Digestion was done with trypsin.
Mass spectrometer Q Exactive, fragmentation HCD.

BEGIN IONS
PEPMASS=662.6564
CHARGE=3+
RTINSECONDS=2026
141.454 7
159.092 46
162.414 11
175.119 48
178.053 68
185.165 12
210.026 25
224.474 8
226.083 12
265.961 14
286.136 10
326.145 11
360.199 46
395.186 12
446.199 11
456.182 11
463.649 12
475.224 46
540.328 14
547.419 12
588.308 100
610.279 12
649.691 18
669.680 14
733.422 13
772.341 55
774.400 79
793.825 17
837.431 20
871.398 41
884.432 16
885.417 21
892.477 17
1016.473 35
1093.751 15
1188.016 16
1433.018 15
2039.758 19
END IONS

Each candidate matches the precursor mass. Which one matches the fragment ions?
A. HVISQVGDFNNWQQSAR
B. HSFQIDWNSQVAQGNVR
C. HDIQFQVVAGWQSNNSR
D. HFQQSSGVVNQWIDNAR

Chosen: D (HFQQSSGVVNQWIDNAR).

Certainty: 99%
Peak assignments: 588.308 -> y5, 774.400 -> y6, 772.341 -> b7, 175.119 -> y1, 475.224 -> y4, 360.199 -> y3, 159.092 -> imm(W), 871.398 -> b8, 1016.473 -> y8, 885.417 -> y7-NH3, 884.432 -> y7-H2O, 610.279 -> b5-H2O, 395.186 -> b3-H2O